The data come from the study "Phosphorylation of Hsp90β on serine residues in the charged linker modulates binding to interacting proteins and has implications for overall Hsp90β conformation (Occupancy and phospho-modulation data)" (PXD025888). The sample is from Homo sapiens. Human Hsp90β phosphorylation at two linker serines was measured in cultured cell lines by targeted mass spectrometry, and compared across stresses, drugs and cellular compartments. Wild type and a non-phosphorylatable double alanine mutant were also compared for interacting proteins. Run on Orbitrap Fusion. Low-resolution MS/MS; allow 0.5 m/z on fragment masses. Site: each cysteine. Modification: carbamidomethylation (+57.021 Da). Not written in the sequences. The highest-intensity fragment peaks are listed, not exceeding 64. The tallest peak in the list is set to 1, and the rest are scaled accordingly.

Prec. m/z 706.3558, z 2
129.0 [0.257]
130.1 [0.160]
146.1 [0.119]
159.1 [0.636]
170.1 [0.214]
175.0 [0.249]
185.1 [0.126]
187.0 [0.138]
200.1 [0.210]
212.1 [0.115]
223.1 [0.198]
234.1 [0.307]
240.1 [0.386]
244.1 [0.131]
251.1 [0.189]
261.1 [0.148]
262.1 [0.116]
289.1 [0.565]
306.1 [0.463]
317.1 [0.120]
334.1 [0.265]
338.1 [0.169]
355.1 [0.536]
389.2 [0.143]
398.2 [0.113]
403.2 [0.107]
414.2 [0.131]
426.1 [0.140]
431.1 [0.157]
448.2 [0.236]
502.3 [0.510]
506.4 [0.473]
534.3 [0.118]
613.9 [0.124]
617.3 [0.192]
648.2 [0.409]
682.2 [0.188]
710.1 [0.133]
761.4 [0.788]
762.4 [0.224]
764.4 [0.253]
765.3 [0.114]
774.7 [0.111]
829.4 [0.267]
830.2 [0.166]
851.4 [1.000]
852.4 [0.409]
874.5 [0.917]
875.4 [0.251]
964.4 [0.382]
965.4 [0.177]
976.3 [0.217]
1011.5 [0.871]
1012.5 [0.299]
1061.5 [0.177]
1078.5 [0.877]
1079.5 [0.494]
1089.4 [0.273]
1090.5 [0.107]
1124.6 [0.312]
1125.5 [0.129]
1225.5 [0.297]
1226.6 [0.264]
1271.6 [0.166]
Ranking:
  WFNISFDIFGR[Label:13C(6)15N(4)] [firm]
Elemental formula: C63[13C]6H92N12[15N]4O16; Explained intensity: 38%; Precursor neutral mass: 1410.697 Da
Identified fragments: y1 = 185.1, a2 = 306.1, b2 = 334.1, y3 = 389.2, y7 2+ = 426.1, b3-NH3 = 431.1, b3 = 448.2, y4 = 502.3, y5 = 617.3, b5 = 648.2, y6 = 764.4, y6 isotope = 765.3, y7 = 851.4, y7 isotope = 852.4, y8 = 964.4, y8 isotope = 965.4, y9-NH3 = 1061.5, y9 = 1078.5, y9 isotope = 1079.5, y10 = 1225.5, y10 isotope = 1226.6